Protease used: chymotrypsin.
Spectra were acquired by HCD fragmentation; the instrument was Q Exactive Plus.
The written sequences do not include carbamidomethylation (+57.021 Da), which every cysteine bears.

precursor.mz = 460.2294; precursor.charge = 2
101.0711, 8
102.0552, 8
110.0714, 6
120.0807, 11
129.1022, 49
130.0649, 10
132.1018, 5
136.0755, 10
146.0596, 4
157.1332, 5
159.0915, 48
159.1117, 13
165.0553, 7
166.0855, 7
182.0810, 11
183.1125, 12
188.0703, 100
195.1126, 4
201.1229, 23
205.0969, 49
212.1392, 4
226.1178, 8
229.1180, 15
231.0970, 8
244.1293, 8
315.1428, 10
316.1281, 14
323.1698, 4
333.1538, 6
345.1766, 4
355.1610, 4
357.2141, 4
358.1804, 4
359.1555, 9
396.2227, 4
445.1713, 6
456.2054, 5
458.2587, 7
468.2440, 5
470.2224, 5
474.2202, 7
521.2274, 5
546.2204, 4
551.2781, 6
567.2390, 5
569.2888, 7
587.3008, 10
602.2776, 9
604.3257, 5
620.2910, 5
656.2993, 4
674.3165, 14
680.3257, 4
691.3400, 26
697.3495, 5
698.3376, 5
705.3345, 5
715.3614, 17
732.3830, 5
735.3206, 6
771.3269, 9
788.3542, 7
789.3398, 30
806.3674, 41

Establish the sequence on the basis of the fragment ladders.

Precursor record: m/z 460.2294 | charge 2+ | neutral mass 918.444 Da.

Reading from the C-terminal end, the y series starts at water plus a proton (19.018):
y1 205.0969: +186.0791 = W
y2 333.1538: +128.0569 = Q
y? 691.3400: +358.1862 = a stretch that the mass alone does not identify
y? 806.3674: +115.0274 = D
Difference between MH+ and the last y ion: 113.08 = L/I

b series, read from the N-terminus, beginning at a proton (1.007):
b2 229.1180: +228.1107 = perhaps D + L/I, or E + V, or M + P (order unknown)
b3 357.2141: +128.0961 = K
b4 458.2587: +101.0446 = T
b5 587.3008: +129.0421 = E
b6 715.3614: +128.0606 = Q
Gap from the last b ion to MH+ - H2O: 186.08 = W

Assigned peptide LDKTEQW, theoretical mass 918.445 Da. The steps do not tell L from I, so the letters chosen there are not shown by the ladders.

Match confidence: secure, 99%
Ion assignments:
- imm. Q, 101.07
- imm. E, 102.06
- imm. W, 159.09
- a(2), 201.12
- y(1), 205.10
- b(2), 229.12
- int. TE, 231.10
- int. DK, 244.13
- y(2)-H2O, 315.14
- y(2)-NH3, 316.13
- y(2), 333.15
- int. DKT, 345.18
- b(3), 357.21
- b(6)^2, 358.18
- int. TEQ, 359.16
- y(3)-NH3, 445.17
- b(4), 458.26
- int. DKTE, 474.22
- y(4)-NH3, 546.22
- b(5)-H2O, 569.29
- b(5), 587.30
- y(5)-NH3, 674.32
- y(5), 691.34
- b(6)-H2O, 697.35
- b(6)-NH3, 698.34
- b(6), 715.36
- y(6)-H2O, 788.35
- y(6)-NH3, 789.34
- y(6), 806.37